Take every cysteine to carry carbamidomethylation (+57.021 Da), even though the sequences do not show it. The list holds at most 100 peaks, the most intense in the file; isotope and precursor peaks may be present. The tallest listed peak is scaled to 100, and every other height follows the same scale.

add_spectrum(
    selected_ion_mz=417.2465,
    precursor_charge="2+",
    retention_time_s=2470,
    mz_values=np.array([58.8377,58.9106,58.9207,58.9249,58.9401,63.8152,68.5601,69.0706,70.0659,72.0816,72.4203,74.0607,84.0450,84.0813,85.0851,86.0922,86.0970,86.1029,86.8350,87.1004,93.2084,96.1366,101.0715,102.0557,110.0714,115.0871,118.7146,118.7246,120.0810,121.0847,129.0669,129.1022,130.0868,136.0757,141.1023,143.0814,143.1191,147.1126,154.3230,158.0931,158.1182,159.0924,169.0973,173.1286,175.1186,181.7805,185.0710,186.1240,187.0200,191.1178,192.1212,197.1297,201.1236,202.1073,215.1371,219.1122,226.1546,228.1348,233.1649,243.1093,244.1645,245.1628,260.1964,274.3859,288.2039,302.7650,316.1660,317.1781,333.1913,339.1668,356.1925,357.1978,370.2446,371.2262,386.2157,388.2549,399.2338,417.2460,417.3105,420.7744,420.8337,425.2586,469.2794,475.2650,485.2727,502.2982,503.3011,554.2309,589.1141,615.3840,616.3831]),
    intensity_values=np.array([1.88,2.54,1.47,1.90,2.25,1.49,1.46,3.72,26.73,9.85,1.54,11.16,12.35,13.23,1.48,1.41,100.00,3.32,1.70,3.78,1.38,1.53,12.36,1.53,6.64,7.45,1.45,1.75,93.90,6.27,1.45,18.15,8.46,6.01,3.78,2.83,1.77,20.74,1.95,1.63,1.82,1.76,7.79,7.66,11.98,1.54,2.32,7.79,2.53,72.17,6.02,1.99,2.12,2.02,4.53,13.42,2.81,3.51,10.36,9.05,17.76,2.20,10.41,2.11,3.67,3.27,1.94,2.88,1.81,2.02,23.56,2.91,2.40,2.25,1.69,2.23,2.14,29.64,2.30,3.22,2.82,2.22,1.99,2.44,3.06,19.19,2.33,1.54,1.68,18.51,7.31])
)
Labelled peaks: y1 +K = 147.1126, y2 +I = 260.1964, y3 +Q = 388.2549, y4 +N = 502.2982, y5 +I = 615.3840, b2 +AF = 219.1122, y1-18 = 129.1022, y1-17 = 130.0868, y3-18 = 370.2446, y3-17 = 371.2262, y4-17 = 485.2727, a2 = 191.1178, prec^2 = 417.2460, internal IN = 228.1348, internal NQ = 243.1093, internal INQ = 356.1925, internal INQI = 469.2794, Q-17 immonium = 84.0450, K-17 immonium = 84.0813, L/I immonium = 86.0970, Q immonium = 101.0715, F immonium = 120.0810, K-17 immonium iso1 = 85.0851, L/I immonium iso1 = 87.1004, F immonium iso1 = 121.0847, a2 iso1 = 192.1212, internal INQ iso1 = 357.1978, y4 iso1 = 503.3011, y5 iso1 = 616.3831
Best match: AFINQIK
Chance of being right: 0.95
Modified residues: none
Matched intensity: 68%
Backbone bonds with an ion: 5 of 6
Precursor neutral mass: 832.478 Da
Order taken from the database: A1-F2

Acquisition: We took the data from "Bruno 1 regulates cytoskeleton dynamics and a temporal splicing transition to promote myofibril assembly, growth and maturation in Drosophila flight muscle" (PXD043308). Sample from Drosophila melanogaster. The peptides result from digestion with trypsin. Run on Q Exactive HF, fragmented with HCD.